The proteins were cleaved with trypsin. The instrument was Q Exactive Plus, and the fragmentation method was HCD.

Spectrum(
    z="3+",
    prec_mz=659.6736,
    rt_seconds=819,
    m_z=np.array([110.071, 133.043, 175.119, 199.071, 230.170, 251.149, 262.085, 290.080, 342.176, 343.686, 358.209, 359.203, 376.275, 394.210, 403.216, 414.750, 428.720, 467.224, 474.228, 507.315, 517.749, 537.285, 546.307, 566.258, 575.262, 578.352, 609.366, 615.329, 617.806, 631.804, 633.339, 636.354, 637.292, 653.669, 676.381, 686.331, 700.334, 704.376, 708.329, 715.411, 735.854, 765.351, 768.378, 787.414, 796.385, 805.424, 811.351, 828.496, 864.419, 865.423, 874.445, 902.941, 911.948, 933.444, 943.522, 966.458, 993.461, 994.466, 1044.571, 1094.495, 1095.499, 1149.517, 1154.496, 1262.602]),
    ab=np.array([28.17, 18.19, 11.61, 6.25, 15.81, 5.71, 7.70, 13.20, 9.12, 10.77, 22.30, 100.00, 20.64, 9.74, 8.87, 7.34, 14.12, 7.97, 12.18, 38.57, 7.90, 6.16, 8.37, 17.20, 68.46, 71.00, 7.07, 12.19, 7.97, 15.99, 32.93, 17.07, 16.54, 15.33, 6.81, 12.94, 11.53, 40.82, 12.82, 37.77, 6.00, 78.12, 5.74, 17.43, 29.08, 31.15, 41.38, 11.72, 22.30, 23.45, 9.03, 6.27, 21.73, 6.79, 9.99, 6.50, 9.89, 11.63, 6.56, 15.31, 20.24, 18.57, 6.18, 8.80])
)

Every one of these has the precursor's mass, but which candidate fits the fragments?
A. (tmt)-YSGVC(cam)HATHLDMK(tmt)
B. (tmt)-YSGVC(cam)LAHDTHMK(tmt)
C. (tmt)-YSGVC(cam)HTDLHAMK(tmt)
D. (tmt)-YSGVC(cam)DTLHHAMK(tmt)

Option: C; peptide: (tmt)-YSGVC(cam)HTDLHAMK(tmt).

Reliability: very high, 99%
Assigned peaks: H immonium 110.07; C(cam) immonium 133.04; cleaved tag 230.17; int LH 251.15; y4^2 358.21; y1 376.28; y5^2 414.75; b6^2 467.22; y2 507.32; b7^2 517.75; b3 537.29; b8-H2O^2 566.26; b8^2 575.26; y3 578.35; b9^2 631.80; b4 636.35; precursor-H2O^3 653.67; b10^2 700.33; y4 715.41; b11^2 735.85; b5 796.39; y5 828.50; b6 933.44; y6 943.52; y7 1044.57; b8 1149.52; b9 1262.60